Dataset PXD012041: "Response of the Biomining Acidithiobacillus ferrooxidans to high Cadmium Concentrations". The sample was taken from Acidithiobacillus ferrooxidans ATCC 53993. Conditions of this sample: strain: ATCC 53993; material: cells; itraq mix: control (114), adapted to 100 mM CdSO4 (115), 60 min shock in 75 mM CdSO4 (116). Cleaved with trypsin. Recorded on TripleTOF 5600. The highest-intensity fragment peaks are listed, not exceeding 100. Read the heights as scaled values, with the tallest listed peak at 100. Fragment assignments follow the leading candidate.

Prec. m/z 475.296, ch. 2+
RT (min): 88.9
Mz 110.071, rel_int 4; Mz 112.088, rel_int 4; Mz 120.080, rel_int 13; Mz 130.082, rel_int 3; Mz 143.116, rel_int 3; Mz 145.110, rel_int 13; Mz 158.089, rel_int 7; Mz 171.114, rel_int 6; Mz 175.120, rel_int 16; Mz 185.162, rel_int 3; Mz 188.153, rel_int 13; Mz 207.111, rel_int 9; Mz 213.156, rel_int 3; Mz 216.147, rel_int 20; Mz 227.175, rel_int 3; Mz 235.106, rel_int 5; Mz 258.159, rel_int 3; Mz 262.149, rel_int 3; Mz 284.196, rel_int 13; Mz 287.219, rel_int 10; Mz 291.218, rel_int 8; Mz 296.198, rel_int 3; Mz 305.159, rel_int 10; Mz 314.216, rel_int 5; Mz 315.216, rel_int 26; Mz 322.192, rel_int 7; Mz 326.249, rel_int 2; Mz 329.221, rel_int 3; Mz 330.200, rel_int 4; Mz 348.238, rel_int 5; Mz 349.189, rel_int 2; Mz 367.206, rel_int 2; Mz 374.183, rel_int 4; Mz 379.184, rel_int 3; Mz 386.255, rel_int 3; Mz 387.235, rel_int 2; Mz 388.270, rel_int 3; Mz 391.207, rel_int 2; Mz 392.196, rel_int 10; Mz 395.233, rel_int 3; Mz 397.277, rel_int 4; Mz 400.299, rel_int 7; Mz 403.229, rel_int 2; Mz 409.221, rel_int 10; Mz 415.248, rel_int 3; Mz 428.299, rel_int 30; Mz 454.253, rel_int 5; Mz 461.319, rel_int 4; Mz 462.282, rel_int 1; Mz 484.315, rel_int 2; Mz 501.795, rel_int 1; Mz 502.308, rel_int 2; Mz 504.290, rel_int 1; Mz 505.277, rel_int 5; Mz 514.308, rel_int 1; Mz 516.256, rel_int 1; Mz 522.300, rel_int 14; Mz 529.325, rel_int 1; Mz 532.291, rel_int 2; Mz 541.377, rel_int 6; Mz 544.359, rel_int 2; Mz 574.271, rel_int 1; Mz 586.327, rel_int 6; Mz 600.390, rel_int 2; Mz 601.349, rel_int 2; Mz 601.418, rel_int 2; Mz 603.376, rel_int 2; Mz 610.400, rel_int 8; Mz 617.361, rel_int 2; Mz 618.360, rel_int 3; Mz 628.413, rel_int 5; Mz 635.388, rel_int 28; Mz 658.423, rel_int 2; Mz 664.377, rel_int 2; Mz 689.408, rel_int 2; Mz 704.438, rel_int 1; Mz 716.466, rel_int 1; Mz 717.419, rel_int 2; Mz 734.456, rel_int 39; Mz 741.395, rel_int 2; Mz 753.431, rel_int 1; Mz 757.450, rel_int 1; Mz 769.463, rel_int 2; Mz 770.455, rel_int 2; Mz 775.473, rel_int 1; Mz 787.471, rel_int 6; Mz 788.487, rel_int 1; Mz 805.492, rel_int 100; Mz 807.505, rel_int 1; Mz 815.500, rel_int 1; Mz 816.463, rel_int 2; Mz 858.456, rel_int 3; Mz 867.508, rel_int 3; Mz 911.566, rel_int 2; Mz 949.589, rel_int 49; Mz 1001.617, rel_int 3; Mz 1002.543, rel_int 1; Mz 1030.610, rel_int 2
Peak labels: 175.120 (y1 +R), 322.192 (y2 +F), 409.221 (y3 +S), 522.300 (y4 +L), 635.388 (y5 +L), 734.456 (y6 +V), 216.147 (b1 +(+144.10)-A), 315.216 (b2 +V), 428.299 (b3 +L), 541.377 (b4 +L), 628.413 (b5 +S), 775.473 (b6 +F), 305.159 (y2-NH3), 391.207 (y3-H2O), 392.196 (y3-NH3), 504.290 (y4-H2O), 505.277 (y4-NH3), 618.360 (y5-NH3), 717.419 (y6-NH3), 610.400 (b5-H2O), 188.153 (a1), 287.219 (a2), 400.299 (a3), 207.111 (int. SF-CO), 227.175 (int. LL), 235.106 (int. SF), 112.088 (immonium R-NH3), 120.080 (immonium F), 145.110 (tag ion)
Proposed sequence: (+144.10)-AVLLSFR
Confidence in the match: 0.99
Could also be: none
Formula: C42[13C]3H76N11[15N]O10; Matched intensity: 49%; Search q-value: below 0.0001; From protein: 2,3,4,5-tetrahydropyridine-2,6-dicarboxylate N-succinyltransferase (dapD, A0A2W1K3Z8); Location: 63-69; Species: Acidithiobacillus ferrooxidans